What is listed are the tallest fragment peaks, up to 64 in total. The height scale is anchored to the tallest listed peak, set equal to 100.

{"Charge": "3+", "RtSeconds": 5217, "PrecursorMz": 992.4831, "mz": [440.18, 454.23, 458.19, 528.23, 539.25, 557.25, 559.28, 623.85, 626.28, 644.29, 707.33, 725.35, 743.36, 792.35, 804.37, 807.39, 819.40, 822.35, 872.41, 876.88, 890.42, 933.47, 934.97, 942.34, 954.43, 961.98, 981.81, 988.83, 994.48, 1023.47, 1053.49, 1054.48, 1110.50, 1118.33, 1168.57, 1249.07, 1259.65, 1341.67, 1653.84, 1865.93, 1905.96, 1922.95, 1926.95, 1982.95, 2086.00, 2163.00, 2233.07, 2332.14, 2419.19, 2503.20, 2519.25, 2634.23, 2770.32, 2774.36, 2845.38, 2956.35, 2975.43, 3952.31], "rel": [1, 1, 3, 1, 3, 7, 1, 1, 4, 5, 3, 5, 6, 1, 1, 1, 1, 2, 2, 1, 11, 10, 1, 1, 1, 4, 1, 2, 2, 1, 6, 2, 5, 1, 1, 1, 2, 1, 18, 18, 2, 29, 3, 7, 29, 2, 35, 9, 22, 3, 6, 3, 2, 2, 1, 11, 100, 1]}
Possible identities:
* EAAADVSVFYGPDPPTITVSSDRDAAPAR [strong, 90%]
PTMs: none; Calculated monoisotopic mass: 2974.4308 Da; Precursor mass error: -1.1 ppm; Observed mass: 2974.427 Da
Peak labels: b5-H2O = 440.18, b5 = 458.19, b6-H2O = 539.25, b6 = 557.25, b7-H2O = 626.28, b7 = 644.29, b8-H2O = 725.35, b8 = 743.36, b9-H2O = 872.41, b9 = 890.42, y18 2+ = 933.47, y19 2+ = 961.98, b10 = 1053.49, b11 = 1110.50, y24 2+ = 1259.65, y13-NH3 = 1341.67, y16 = 1653.84, y18 = 1865.93, y19-NH3 = 1905.96, y19 = 1922.95, y20 = 2086.00, y21 = 2233.07, y22 = 2332.14, y23 = 2419.19, precursor = 2975.43

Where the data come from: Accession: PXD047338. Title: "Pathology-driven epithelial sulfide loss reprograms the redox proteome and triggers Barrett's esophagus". The sample comes from Homo sapiens. Experimental condition: material: esophageal biopsy. Proteins were subjected to digestion with trypsin. Data acquired on timsTOF Pro 2.